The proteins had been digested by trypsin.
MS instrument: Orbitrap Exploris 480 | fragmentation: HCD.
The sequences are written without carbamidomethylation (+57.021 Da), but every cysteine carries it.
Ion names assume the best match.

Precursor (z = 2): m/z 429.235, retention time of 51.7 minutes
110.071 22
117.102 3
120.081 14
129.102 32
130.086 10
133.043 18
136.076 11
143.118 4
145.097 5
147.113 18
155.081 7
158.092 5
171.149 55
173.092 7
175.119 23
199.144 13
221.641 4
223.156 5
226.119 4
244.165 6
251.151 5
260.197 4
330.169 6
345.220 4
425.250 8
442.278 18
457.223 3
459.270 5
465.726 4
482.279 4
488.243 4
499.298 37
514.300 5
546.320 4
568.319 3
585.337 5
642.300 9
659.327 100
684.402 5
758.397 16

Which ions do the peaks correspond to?
| m/z | ion |
|---|---|
| 175.119 | y1 |
| 345.220 | y3 |
| 442.278 | y4 |
| 221.641 | y4++ |
| 499.298 | y5 |
| 659.327 | y6 |
| 330.169 | y6++ |
| 758.397 | y7 |
| 199.144 | b2 |
| 158.092 | y1-NH3 |
| 425.250 | y4-NH3 |
| 642.300 | y6-NH3 |
| 171.149 | a2 |
| 155.081 | int. GP |
| 133.043 | immonium C(cam) |

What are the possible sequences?
VVCGPGLR (0.99)

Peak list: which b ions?
b2.